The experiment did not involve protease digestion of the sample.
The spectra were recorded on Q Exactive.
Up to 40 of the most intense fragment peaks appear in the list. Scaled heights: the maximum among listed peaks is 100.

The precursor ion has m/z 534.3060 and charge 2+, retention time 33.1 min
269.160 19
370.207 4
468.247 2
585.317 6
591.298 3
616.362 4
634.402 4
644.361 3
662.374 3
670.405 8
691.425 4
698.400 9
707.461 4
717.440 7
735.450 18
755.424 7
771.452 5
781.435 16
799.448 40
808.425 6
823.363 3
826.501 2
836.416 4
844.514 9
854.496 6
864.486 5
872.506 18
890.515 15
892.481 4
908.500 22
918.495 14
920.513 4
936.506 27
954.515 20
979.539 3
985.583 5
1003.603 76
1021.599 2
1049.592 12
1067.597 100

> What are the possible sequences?
APRLM(ox)ITHI
Est. probability: 0.99

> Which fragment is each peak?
{"y2": 269.160, "y3": 370.207, "b5": 585.317, "b6-CH4SO": 634.402, "a6": 670.405, "b6": 698.400, "b7-CH4SO": 735.450, "a7": 771.452, "b7-H2O": 781.435, "b7": 799.448, "b8-CH4SO": 872.506, "b8-H2O": 918.495, "b8": 936.506, "y8-NH3": 979.539, "precursor": 1067.597}

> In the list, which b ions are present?
b5, b6, b7 and b8.

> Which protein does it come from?
Structural maintenance of chromosomes protein 4 (SMC4, Q9NTJ3), residues 79 to 87.

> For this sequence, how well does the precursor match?
By calculation the m/z is 534.3051, which means an error of +1.6 ppm.